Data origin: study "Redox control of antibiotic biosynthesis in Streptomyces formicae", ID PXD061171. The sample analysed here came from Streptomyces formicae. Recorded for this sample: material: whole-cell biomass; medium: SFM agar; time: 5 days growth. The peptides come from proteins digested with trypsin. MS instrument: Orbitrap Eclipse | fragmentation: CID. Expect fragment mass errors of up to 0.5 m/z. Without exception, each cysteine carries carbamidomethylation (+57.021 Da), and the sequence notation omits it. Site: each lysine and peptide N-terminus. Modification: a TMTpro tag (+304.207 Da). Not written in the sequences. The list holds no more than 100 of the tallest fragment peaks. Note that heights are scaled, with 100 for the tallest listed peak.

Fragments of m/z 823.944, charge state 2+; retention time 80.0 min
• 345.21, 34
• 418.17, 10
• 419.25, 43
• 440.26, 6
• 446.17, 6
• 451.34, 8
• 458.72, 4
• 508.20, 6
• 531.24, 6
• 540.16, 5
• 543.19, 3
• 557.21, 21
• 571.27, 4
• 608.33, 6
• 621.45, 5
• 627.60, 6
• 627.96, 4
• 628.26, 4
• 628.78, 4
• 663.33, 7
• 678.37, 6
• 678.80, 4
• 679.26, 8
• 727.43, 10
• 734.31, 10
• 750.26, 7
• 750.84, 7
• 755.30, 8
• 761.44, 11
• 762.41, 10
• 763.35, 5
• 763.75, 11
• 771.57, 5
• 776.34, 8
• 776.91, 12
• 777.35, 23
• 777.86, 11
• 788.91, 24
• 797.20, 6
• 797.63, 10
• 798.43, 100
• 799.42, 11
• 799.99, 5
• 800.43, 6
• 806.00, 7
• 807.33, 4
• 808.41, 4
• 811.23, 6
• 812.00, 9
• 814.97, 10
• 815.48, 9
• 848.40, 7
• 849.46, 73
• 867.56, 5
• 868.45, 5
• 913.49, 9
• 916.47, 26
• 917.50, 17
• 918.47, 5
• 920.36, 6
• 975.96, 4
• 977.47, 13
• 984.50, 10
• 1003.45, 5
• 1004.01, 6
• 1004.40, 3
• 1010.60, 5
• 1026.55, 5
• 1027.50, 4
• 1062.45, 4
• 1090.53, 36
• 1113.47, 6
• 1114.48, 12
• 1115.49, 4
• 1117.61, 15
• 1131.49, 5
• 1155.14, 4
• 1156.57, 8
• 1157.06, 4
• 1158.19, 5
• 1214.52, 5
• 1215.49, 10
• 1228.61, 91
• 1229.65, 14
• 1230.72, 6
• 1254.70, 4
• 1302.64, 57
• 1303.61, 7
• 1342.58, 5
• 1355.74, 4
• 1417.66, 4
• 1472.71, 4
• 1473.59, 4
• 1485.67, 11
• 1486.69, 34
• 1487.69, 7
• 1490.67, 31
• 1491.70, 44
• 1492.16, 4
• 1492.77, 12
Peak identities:
y3 +GLR	345.21
y5 +PD	557.21
y7 +GL	727.43
y8 +A	798.43
y9 +D	913.49
y10 +A	984.50
y11 +F	1131.49
y12 +P	1228.61
b1 +N	419.25
b3 +PF	663.33
b4 +A	734.31
b5 +D	849.46
b7 +AG	977.47
b8 +L	1090.53
b10 +PD	1302.64
b12 +GL	1472.71
y5-NH3	540.16
y11-H2O	1113.47
y11-NH3	1114.48
b11-NH3	1342.58
prec-H2O²⁺	814.97
y8 13C	799.42
y11-NH3 13C	1115.49
y12 13C	1229.65
b10 13C	1303.61
b12 13C	1473.59
First choice: NPFADAGLPDGLR
Confidence: almost certain
Runners-up: none found
Modifications: only the fixed ones | Chemical formula: C67[13C]7H116N18[15N]2O22 | Bonds covered: 10 of 12 | Measured neutral mass: 1645.873 Da